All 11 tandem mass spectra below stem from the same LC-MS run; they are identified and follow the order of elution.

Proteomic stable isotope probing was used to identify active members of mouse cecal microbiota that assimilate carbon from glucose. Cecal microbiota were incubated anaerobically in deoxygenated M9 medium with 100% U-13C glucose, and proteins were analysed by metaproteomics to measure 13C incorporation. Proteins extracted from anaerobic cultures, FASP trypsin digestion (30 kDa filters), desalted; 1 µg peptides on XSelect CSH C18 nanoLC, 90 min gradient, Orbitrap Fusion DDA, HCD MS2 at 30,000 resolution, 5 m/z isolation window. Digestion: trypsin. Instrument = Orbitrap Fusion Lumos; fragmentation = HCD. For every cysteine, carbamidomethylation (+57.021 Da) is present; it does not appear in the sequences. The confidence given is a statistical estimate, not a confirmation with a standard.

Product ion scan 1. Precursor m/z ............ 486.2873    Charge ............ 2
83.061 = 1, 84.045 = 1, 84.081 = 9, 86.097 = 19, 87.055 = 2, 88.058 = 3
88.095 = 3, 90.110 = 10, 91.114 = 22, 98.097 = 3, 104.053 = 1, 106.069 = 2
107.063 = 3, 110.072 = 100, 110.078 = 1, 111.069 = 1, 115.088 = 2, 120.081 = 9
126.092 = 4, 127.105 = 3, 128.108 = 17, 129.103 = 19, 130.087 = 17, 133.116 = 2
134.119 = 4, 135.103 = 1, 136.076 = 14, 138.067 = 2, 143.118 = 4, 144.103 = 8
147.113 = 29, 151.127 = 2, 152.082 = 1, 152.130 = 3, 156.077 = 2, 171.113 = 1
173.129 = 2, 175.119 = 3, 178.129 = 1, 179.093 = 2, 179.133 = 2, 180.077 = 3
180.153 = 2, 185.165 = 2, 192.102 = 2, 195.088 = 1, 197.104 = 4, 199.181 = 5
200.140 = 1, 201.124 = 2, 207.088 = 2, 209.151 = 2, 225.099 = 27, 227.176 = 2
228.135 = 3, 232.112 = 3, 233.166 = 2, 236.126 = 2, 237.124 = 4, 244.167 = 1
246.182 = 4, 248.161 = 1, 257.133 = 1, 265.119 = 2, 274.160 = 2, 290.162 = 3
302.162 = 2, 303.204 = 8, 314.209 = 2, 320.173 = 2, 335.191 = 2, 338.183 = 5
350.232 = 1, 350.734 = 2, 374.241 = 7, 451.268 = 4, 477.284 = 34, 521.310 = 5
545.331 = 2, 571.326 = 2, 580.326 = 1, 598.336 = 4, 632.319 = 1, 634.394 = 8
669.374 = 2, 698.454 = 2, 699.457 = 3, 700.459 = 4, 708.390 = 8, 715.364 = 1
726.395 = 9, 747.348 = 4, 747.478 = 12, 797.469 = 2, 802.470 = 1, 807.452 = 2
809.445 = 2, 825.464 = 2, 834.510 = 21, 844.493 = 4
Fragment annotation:
147.113 y1
246.182 y2
303.204 y3
374.241 y4
521.310 y5
634.394 y6
747.478 y7
834.510 y8
225.099 b2
338.183 b3
451.268 b4
598.336 b5
669.374 b6
335.191 b6^2
726.395 b7
825.464 b8
129.103 y1-18
130.087 y1-17
207.088 b2-18
320.173 b3-18
580.326 b5-18
708.390 b7-18
807.452 b8-18
197.104 a2
797.469 a8
477.284 parent-18^2
173.129 SI-28 internal
199.181 IL-28 internal
201.124 SI internal
227.176 IL internal
228.135 AGV internal
314.209 SIL internal
84.081 K-17 immonium
86.097 L/I immonium
110.072 H immonium
120.081 F immonium
Call: HSILFAGVK (0.99)

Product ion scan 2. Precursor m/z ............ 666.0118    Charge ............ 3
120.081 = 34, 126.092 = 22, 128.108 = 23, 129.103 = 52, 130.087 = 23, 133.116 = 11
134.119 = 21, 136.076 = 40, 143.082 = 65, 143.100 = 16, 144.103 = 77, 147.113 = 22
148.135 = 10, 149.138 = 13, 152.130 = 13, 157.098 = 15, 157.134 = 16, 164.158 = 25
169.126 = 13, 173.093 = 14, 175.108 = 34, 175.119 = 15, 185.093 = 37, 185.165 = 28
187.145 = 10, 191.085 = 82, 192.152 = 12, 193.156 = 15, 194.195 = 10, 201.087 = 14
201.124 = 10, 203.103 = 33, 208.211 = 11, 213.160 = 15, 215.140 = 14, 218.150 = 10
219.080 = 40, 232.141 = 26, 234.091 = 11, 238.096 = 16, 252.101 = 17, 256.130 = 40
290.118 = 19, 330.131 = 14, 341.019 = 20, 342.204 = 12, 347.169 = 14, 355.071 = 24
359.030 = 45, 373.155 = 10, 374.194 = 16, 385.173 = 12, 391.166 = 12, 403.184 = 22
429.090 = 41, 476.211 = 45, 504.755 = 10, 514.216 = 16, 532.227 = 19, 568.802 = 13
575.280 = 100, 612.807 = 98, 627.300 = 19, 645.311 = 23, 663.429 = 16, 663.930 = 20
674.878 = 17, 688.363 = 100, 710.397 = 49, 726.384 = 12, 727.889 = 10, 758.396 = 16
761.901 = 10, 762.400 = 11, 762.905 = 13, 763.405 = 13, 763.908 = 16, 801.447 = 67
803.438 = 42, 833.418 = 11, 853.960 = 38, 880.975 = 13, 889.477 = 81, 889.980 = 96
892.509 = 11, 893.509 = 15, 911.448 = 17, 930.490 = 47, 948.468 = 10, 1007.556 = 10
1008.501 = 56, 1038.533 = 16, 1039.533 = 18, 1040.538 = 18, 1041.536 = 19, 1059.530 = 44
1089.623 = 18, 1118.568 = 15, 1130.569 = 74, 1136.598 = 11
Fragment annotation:
147.113 y1
911.448 y8
1008.501 y9
504.755 y9^2
1136.598 y10
568.802 y10^2
674.878 y12^2
710.397 y13^2
803.438 y14^2
853.960 y15^2
889.477 y16^2
219.080 b2
290.118 b3
391.166 b4
129.103 y1-18
130.087 y1-17
880.975 y16-17^2
373.155 b4-18
191.085 a2
385.173 PESA internal
136.076 Y immonium
889.980 y16^2 iso1
Call: SMATWALVKPESADAYKK (0.99)

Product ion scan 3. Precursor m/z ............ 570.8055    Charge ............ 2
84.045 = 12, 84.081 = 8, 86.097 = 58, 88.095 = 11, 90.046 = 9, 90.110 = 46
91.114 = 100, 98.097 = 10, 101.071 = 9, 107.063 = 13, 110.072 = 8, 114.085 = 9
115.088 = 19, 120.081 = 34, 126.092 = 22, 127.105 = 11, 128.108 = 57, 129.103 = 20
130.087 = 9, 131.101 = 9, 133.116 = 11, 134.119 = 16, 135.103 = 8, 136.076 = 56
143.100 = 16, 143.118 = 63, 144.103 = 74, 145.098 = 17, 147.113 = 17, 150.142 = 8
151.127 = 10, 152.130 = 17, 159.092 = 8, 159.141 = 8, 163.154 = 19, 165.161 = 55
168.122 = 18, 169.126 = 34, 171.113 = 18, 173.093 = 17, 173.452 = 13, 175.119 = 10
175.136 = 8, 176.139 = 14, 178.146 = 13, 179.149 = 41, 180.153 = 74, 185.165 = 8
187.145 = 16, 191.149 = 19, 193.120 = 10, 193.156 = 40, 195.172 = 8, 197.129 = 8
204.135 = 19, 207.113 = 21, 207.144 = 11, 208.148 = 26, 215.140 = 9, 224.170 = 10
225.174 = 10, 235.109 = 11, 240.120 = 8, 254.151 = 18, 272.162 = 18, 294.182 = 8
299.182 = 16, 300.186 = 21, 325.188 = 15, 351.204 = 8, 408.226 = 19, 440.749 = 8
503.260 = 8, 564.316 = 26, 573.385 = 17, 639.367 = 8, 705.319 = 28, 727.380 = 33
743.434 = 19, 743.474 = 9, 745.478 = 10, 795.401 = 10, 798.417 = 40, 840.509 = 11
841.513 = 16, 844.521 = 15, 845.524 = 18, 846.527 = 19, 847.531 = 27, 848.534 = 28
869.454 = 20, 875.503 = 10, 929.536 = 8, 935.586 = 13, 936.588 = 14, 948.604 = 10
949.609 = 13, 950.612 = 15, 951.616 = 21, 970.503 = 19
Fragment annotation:
147.113 y1
204.135 y2
351.204 y3
408.226 y4
564.316 y6
727.380 y7
798.417 y8
869.454 y9
970.503 y10
171.113 b2
272.162 b3
129.103 y1-18
130.087 y1-17
254.151 b3-18
325.188 b4-18
143.118 a2
84.081 K-17 immonium
86.097 L/I immonium
120.081 F immonium
136.076 Y immonium
Call: GITAAYGVGFGK (0.99)

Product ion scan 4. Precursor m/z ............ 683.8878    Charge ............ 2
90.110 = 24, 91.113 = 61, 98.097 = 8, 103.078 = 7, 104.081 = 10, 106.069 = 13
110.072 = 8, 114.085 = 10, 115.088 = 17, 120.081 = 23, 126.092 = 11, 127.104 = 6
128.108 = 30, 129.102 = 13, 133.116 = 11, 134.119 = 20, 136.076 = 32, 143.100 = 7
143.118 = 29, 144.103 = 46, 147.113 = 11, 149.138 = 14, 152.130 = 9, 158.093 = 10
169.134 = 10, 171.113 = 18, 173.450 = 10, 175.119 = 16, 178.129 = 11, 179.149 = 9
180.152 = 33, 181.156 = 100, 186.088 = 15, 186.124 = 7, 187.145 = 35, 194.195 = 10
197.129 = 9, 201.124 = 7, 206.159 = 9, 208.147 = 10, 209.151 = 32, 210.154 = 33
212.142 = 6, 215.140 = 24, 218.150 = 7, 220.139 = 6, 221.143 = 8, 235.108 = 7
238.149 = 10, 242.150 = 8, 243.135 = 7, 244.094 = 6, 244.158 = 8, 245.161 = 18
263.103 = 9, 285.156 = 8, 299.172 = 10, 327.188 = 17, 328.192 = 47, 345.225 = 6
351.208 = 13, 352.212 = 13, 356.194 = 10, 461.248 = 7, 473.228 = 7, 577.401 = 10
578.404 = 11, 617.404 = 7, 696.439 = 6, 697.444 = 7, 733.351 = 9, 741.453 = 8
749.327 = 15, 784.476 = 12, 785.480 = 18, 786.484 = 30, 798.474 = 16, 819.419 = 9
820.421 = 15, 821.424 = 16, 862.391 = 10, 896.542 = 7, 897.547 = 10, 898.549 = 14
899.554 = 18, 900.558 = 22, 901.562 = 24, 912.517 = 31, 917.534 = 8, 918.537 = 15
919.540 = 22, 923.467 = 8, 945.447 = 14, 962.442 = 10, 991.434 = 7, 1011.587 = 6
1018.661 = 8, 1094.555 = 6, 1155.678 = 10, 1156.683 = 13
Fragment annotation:
147.113 y1
741.453 y7
798.474 y8
912.517 y9
1011.587 y10
171.113 b2
242.150 b3
356.194 b4
129.102 y1-18
143.118 a2
Call: AVANVNGPIAEALK (0.90)

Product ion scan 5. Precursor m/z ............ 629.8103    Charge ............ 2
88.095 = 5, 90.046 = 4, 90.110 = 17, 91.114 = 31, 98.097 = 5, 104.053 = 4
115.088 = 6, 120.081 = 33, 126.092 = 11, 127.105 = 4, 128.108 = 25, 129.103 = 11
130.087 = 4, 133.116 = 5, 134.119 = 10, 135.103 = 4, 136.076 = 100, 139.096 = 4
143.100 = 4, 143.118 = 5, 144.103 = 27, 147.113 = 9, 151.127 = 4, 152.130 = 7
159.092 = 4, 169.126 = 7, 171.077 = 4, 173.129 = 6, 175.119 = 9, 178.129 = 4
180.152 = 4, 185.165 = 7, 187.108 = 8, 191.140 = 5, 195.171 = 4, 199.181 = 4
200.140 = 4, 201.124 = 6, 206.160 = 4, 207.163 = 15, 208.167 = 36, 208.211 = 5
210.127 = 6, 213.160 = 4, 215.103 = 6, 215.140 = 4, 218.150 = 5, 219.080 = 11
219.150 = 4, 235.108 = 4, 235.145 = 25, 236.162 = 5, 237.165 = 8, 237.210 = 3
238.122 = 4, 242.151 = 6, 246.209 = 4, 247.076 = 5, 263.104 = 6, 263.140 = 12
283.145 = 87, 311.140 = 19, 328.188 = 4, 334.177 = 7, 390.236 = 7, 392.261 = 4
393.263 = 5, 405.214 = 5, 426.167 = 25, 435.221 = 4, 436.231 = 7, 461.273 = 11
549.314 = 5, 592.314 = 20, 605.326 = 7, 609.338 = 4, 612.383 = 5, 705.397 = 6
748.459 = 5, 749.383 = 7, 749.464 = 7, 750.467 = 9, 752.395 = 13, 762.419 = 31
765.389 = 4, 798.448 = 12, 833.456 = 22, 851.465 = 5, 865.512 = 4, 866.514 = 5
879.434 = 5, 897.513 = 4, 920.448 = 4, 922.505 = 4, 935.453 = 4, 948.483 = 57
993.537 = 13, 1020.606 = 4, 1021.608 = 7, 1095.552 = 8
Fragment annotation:
147.113 y1
390.236 y4
461.273 y5
592.314 y6
705.397 y7
762.419 y8
833.456 y9
948.483 y10
1095.552 y11
311.140 b2
426.167 b3
129.103 y1-18
130.087 y1-17
283.145 a2
187.108 SV internal
235.108 FD-28 internal
242.151 AGI internal
263.104 FD internal
104.053 M immonium
120.081 F immonium
136.076 Y immonium
Call: YFDAGIMAGSVK (0.99)
Probably mixed in: YVAAVFGLSGSGK, charge 2, m/z 628.34; its peaks: b2 263.140, b3 334.177, b4 405.214, y5 435.221, y7 605.326, y8 752.395, y9 851.465, y10 922.505, y11 993.537

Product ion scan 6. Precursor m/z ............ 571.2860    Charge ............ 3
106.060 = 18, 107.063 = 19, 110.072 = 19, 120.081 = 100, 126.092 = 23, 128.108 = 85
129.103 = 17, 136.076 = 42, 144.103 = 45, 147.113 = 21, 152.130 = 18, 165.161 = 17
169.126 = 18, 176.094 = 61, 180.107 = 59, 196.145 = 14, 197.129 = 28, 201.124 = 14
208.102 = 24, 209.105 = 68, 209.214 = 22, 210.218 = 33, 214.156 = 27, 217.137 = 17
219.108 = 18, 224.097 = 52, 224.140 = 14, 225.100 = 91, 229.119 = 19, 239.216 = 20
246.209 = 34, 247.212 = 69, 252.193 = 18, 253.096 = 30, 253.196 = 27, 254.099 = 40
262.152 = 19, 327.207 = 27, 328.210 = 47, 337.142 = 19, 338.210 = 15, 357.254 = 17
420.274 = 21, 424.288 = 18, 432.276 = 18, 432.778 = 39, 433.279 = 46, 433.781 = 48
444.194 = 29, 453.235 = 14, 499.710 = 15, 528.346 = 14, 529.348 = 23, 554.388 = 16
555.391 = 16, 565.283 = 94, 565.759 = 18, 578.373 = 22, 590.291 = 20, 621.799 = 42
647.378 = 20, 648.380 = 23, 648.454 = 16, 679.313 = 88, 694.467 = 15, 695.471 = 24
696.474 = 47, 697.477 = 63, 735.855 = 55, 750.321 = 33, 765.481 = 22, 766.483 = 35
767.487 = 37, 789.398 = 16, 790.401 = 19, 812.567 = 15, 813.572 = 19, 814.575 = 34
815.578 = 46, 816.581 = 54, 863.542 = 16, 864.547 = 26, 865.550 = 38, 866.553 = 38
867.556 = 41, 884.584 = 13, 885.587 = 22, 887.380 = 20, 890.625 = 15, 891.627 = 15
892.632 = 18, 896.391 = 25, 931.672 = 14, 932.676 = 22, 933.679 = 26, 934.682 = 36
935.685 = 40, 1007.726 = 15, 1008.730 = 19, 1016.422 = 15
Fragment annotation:
262.152 y2
590.291 y5
750.321 y6
887.380 y7
444.194 y7^2
1016.422 y8
621.799 y10^2
679.313 y11^2
735.855 y12^2
499.710 y8-18^2
224.140 b2-18
338.210 b3-17
453.235 b4-17
214.156 a2
565.283 parent-18^3
110.072 H immonium
Call: QLIDLLEHCAQESR (0.99)

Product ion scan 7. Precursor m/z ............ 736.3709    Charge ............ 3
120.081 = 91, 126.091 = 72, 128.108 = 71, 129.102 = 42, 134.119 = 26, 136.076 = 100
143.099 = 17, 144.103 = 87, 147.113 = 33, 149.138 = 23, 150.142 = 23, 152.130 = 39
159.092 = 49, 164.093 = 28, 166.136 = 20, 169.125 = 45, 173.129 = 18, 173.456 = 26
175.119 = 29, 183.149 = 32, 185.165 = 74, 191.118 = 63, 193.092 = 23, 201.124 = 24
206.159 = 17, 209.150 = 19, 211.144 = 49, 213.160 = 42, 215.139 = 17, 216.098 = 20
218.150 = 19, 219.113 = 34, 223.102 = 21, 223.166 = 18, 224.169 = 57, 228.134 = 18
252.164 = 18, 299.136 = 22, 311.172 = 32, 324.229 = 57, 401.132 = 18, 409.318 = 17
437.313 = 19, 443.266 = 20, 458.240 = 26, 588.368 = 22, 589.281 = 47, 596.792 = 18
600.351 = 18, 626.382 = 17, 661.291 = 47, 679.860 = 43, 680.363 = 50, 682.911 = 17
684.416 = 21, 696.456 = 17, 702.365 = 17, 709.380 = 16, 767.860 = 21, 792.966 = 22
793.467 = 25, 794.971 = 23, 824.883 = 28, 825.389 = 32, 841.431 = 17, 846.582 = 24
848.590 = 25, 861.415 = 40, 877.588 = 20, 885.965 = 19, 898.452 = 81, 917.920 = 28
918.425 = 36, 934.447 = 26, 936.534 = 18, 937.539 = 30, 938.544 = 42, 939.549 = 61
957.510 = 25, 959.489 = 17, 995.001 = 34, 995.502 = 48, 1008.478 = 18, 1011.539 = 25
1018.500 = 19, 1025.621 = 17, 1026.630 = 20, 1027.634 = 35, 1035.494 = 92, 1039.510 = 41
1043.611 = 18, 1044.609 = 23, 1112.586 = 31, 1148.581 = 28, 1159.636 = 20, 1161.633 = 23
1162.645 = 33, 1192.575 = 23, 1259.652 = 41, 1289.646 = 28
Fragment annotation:
175.119 y1
661.291 y5
861.415 y7
1008.478 y8
596.792 y10^2
1289.646 y11
709.380 y12^2
959.489 y16^2
995.001 y17^2
219.113 b2
885.965 y15-18^2
191.118 a2
120.081 F immonium
995.502 y17^2 iso1
Call: AFAEEEIKPIAFSLDQENR (0.90)

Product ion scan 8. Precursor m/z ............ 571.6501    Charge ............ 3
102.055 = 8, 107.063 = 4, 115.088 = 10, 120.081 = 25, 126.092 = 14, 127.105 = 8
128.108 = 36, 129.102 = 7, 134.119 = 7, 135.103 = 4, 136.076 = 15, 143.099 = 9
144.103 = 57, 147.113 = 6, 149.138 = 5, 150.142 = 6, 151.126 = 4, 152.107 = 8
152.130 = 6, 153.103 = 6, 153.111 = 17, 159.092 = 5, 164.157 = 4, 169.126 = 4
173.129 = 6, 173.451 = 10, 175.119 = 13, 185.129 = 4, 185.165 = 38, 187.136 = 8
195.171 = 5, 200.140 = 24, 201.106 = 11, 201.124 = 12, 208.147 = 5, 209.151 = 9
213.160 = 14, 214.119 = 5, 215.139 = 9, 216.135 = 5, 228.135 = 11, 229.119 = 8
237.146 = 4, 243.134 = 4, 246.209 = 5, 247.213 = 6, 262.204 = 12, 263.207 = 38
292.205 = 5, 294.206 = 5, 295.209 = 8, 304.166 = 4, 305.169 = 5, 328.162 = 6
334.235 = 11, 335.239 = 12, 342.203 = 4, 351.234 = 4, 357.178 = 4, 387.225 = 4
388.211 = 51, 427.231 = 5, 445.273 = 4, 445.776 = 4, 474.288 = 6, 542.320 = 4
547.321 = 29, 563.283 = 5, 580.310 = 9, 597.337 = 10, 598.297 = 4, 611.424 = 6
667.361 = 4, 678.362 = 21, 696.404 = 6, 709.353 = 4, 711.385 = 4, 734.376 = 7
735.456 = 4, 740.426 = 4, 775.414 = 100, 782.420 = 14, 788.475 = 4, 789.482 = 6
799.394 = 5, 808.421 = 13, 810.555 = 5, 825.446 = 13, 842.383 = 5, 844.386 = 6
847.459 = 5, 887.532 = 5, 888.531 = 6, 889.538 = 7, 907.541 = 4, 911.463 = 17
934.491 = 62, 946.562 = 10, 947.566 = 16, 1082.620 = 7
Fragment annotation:
175.119 y1
547.321 y5
678.362 y6
775.414 y7
388.211 y7^2
214.119 b2
328.162 b3
427.231 b4
597.337 b6
580.310 b6-17
342.203 IEV internal
102.055 E immonium
Call: VNNVGLIEVPMGTTLR (0.99)

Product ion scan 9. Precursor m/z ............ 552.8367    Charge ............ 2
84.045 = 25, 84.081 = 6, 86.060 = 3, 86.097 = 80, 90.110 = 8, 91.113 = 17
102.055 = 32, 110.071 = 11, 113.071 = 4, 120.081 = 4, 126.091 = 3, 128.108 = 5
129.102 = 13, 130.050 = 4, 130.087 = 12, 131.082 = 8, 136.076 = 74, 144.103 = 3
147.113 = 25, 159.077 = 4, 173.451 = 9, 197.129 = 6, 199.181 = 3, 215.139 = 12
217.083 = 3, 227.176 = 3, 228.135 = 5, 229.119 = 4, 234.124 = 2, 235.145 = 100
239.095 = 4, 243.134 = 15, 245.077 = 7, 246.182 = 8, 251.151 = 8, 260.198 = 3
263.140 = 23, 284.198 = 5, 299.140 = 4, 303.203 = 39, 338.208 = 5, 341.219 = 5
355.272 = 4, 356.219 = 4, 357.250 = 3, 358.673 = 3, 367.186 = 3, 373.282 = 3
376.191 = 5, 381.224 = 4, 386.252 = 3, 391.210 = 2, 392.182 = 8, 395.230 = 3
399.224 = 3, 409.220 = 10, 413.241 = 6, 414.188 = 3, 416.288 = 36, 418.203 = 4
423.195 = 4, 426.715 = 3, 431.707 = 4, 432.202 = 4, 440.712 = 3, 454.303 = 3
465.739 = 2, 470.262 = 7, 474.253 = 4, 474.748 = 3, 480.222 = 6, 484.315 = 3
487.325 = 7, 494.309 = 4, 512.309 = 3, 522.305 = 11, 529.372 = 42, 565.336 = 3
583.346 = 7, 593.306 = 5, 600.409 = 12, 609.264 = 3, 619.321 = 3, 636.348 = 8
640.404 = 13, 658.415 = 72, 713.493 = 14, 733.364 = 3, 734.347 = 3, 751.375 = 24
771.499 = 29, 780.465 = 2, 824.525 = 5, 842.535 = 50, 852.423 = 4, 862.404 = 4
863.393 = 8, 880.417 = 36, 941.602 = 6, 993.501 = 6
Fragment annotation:
147.113 y1
260.198 y2
373.282 y3
487.325 y4
600.409 y5
713.493 y6
357.250 y6^2
842.535 y7
263.140 b2
392.182 b3
129.102 y1-18
130.087 y1-17
355.272 y3-18
824.525 y7-18
235.145 a2
338.208 ELI-18 internal
341.219 LIN internal
356.219 ELI internal
454.303 LINL internal
470.262 ELIN internal
84.045 E-18 immonium
84.081 K-17 immonium
86.097 L/I immonium
102.055 E immonium
136.076 Y immonium
Call: VYELINLLK (0.98)

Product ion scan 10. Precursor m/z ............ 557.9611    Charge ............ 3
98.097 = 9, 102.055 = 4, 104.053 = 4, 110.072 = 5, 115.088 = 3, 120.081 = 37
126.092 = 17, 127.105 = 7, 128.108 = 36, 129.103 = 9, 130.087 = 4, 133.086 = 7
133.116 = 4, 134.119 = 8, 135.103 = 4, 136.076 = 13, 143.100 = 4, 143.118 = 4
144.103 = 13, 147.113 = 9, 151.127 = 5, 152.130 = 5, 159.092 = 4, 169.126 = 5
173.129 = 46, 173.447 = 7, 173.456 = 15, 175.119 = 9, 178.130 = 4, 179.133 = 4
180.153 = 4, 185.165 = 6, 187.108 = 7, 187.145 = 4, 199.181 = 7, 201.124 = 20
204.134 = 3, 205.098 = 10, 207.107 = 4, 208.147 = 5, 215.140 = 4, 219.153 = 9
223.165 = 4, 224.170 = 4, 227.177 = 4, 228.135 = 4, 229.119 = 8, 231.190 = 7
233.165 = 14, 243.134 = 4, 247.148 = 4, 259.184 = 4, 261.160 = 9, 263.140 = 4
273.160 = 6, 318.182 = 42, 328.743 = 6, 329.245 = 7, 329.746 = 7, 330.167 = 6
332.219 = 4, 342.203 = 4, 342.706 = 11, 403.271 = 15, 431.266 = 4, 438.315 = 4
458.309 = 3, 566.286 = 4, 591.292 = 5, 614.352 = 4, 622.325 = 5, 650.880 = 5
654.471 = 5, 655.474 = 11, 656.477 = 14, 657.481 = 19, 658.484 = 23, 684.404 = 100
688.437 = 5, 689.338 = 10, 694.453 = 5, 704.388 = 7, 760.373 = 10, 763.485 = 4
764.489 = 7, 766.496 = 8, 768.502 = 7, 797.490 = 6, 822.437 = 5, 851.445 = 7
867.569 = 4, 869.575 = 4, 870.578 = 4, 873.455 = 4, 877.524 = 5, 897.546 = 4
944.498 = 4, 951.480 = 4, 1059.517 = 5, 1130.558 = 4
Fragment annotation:
147.113 y1
689.338 y6
760.373 y7
873.455 y8
944.498 y9
1059.517 y10
1130.558 y11
622.325 y12^2
201.124 b2
330.167 b3
129.103 y1-18
130.087 y1-17
173.129 a2
102.055 E immonium
110.072 H immonium
120.081 F immonium
Call: SLEVIADALAGFNHSK (0.99)

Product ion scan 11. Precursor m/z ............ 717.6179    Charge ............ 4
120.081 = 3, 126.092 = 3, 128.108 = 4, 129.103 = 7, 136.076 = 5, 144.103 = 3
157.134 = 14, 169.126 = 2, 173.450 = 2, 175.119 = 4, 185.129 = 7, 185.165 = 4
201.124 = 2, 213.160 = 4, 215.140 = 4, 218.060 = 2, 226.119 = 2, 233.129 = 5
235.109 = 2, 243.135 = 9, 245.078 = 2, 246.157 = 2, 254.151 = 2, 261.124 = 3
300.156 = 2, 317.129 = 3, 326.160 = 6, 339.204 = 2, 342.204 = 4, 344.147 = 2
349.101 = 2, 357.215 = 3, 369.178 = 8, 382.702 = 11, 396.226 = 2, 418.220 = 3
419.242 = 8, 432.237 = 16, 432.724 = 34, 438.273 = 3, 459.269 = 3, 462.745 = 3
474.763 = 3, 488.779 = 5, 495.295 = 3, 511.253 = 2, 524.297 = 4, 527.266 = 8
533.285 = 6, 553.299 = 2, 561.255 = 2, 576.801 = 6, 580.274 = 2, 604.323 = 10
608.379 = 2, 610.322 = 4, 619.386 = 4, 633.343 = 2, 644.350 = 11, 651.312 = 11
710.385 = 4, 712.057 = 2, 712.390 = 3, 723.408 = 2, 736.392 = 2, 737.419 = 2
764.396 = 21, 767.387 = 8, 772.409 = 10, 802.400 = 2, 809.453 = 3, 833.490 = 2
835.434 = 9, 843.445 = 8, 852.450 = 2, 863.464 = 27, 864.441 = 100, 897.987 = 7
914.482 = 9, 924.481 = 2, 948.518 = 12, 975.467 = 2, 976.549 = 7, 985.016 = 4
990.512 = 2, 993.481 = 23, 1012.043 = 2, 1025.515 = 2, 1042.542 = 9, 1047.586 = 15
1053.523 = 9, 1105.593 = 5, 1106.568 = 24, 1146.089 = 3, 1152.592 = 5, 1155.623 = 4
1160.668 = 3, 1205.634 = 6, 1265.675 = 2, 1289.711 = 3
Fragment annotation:
175.119 y1
246.157 y2
459.269 y4
644.350 y6
772.409 y7
843.445 y8
914.482 y9
1042.542 y10
1155.623 y11
710.385 b7
809.453 b8
924.481 b9
462.745 b9^2
1053.523 b10
527.266 b10^2
1152.592 b11
576.801 b11^2
1265.675 b12
633.343 b12^2
1025.515 y10-17
339.204 b4-17
396.226 b8-18^2
Call: AGVKPEQVDEVLMGCVIQAAQGQNVAR (0.99)
Probably mixed in: LAPGVDPNALVIEPYANPFR, charge 3, m/z 718.38; its peaks: b2 185.129, y3 419.242, b5 438.273, y4 533.285, b6 553.299, y5 604.323, b8 764.396, y6 767.387, b9 835.434, y7 864.441, b10 948.518, y8 993.481, b11 1047.586, y9 1106.568, b12 1160.668, y10 1205.634, b13 1289.711